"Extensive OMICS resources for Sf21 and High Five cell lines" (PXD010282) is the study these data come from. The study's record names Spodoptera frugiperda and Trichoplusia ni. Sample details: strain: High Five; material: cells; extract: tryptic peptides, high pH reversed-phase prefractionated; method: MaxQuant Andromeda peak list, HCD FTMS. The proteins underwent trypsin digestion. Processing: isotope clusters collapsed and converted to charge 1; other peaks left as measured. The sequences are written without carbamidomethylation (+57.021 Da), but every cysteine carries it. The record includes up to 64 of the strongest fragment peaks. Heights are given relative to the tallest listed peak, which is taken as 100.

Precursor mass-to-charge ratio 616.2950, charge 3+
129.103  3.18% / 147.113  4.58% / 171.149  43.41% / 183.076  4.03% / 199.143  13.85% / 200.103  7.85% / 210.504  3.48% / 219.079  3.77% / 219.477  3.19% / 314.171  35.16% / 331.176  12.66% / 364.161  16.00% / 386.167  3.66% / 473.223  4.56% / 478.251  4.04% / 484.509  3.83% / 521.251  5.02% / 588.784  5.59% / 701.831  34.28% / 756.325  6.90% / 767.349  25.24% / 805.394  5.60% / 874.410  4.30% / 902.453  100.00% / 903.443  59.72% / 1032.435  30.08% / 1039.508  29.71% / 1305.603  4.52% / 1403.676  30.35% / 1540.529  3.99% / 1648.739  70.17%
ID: VVDMPEHHPGNLGGTMR, probability 99%
PTMs: none
Formula: C77H123N25O24S2
Theoretical neutral mass: 1845.8614 Da
Backbone bonds with an ion: 10 of 16
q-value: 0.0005
Organism: Trichoplusia ni
Measured neutral mass: 1845.863 Da
Residues whose order the peaks leave open: G10-L12, G13-R17
Peaks accounted for:
129.103  3.18% unassigned / 147.113  4.58% unassigned / 171.149  43.41% a2 / 183.076  4.03% unassigned / 199.143  13.85% b2 / 200.103  7.85% unassigned / 210.504  3.48% unassigned / 219.079  3.77% unassigned / 219.477  3.19% unassigned / 314.171  35.16% b3 / 331.176  12.66% unassigned / 364.161  16.00% internal-PEH / 386.167  3.66% unassigned / 473.223  4.56% b8^2 / 478.251  4.04% unassigned / 484.509  3.83% unassigned / 521.251  5.02% y5 / 588.784  5.59% y11^2 / 701.831  34.28% y13^2 / 756.325  6.90% unassigned / 767.349  25.24% y14^2 / 805.394  5.60% y8 / 874.410  4.30% y16^2 / 902.453  100.00% y9 / 903.443  59.72% unassigned / 1032.435  30.08% unassigned / 1039.508  29.71% y10 / 1305.603  4.52% y12 / 1403.676  30.35% unassigned / 1540.529  3.99% unassigned / 1648.739  70.17% y15